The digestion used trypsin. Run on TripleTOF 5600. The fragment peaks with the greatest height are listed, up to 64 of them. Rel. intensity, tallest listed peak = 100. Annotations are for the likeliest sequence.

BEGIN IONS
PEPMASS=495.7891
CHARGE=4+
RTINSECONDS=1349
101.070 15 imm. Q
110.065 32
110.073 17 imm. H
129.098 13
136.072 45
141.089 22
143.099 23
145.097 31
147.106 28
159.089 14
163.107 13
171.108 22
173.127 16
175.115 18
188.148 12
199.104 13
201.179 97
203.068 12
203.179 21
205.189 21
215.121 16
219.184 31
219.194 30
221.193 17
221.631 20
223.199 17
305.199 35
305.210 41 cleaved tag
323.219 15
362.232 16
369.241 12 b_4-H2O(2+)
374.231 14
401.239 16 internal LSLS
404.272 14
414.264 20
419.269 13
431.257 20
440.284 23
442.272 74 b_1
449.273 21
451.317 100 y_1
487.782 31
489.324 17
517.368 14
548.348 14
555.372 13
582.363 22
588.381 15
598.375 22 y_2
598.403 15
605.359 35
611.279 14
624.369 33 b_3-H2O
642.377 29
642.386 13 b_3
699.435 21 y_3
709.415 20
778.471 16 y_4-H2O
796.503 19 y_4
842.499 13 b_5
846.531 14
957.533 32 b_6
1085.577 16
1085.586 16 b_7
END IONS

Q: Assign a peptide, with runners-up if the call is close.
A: [iTRAQ8plex]-HLSLSDQVPTFK[iTRAQ8plex]
Conf.: confident

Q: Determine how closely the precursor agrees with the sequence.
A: Theory gives m/z 495.7898; the error is then -1.4 ppm.